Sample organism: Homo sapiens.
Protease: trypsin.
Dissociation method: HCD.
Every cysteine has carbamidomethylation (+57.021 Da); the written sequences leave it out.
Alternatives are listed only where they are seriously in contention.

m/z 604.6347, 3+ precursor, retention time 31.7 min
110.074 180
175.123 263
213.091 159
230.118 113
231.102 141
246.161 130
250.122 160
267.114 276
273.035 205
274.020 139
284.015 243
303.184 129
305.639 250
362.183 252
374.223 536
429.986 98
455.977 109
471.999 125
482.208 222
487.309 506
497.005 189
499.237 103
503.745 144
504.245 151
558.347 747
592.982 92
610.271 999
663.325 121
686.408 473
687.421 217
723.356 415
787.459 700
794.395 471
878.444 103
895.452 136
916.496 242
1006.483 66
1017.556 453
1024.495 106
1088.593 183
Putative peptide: HESQQLATETQALAQR at M+1
Estimated confidence: 0.85
PTMs: none; Monoisotopic mass: 1809.8969 Da; Share of listed intensity explained: 76%; From protein: Tektin-4 (TEKT4, Q8WW24); Residues: 67-82; Organism: Homo sapiens
Marked peaks:
110.074 180 H immonium
175.123 263 y1
213.091 159 ?
230.118 113 ?
231.102 141 ?
246.161 130 ?
250.122 160 ?
267.114 276 b2
273.035 205 ?
274.020 139 ?
284.015 243 ?
303.184 129 y2
305.639 250 b5^2
362.183 252 b6^2
374.223 536 y3
429.986 98 ?
455.977 109 ?
471.999 125 ?
482.208 222 b4
487.309 506 y4
497.005 189 ?
499.237 103 ?
503.745 144 b9-18^2
504.245 151 b9-18^2+i
558.347 747 y5
592.982 92 ?
610.271 999 b5
663.325 121 ?
686.408 473 y6
687.421 217 ?
723.356 415 b6
787.459 700 y7
794.395 471 b7
878.444 103 ?
895.452 136 b8
916.496 242 y8
1006.483 66 b9-18
1017.556 453 y9
1024.495 106 b9
1088.593 183 y10